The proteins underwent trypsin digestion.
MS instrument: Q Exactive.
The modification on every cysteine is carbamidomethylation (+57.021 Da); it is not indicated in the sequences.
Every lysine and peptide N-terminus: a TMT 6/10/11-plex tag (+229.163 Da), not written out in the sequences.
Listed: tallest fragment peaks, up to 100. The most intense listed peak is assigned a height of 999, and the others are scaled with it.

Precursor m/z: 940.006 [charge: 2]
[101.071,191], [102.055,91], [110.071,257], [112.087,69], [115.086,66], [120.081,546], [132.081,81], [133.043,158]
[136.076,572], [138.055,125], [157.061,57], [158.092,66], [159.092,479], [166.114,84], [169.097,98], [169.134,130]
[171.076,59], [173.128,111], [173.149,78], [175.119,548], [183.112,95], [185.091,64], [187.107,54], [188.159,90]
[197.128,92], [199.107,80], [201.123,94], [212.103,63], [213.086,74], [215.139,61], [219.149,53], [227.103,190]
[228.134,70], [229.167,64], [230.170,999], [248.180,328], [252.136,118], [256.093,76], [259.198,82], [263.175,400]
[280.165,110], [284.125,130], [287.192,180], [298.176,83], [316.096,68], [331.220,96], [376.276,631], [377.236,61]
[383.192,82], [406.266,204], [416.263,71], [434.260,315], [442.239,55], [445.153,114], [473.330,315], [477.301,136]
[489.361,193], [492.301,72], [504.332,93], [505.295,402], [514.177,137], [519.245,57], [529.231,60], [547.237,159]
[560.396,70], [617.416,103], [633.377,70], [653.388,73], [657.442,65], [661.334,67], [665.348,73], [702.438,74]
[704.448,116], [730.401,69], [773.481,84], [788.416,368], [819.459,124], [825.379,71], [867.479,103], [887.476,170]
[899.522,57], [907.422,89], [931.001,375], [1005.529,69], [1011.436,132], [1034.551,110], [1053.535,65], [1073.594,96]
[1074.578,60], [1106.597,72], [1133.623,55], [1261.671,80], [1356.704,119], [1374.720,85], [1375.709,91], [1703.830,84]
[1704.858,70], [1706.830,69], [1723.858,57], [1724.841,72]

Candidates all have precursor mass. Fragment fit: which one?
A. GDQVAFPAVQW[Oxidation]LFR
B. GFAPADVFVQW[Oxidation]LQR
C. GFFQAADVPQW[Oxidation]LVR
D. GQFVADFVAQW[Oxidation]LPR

B, GFAPADVFVQW[Oxidation]LQR.

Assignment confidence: 90%
What each peak is:
175.119 → y1
416.263 → y3
1374.720 → y11
287.192 → b1
434.260 → b2
505.295 → b3
788.416 → b6
887.476 → b7
1034.551 → b8
1133.623 → b9
1261.671 → b10
158.092 → y1-NH3
1074.578 → y8-NH3
1356.704 → y11-H2O
259.198 → a1
406.266 → a2
477.301 → a3
931.001 → prec-H2O++
284.125 → internal PAD
383.192 → internal PADV
101.071 → immonium Q
112.087 → immonium R-NH3
120.081 → immonium F
159.092 → immonium W
230.170 → tag ion